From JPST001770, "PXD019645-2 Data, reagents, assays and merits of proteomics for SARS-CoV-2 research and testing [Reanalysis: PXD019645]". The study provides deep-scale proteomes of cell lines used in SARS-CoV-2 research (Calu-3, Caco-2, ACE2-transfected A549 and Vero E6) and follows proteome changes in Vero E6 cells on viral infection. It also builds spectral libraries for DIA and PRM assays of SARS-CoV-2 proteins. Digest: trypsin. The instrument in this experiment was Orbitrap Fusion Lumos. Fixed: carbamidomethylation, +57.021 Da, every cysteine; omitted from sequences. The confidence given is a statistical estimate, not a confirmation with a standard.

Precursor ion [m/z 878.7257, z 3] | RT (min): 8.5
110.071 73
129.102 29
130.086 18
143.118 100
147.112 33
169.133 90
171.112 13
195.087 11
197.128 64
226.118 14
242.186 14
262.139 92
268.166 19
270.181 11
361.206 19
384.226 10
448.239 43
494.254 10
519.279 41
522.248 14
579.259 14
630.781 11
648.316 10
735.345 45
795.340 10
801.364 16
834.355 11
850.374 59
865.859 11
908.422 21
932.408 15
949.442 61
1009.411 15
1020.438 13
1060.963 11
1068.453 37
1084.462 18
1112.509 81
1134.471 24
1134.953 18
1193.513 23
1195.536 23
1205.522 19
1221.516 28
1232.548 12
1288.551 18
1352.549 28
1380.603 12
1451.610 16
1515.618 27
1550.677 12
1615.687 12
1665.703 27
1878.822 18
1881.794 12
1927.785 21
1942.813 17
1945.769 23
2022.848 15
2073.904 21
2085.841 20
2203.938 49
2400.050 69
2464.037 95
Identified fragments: Imm-H at 110.071, y1-H2O at 129.102, y1-NH3 at 130.086, a2 at 143.118, y1 at 147.112, int. PV-CO at 169.133, b2 at 171.112, int. GH at 195.087, int. PV at 197.128, y2 at 262.139, b3 at 268.166, y3 at 361.206, y4 at 448.239, y5 at 519.279, int. PVMGH at 522.248, y6 at 648.316, y7 at 735.345, b15-H2O 2+ at 834.355, y8 at 850.374, b9 at 908.422, y9-NH3 at 932.408, y9 at 949.442, y10 at 1112.509, y20 2+ at 1134.471, y22 2+ at 1232.548, y17-CH4SO at 1878.822, b17-H2O at 1881.794, y17 at 1942.813, y20-CH4SO at 2203.938, y22-CH4SO at 2400.050, y22 at 2464.037
Peptide: GIPVMGHSEGICHM[Oxidation]YVDSEASVDK
Probability: 70%
Other candidates: GIPVM[Oxidation]GHSEGICHMYVDSEASVDK, 30%
The fragments leave the site open.
Measured neutral mass: 2633.155 Da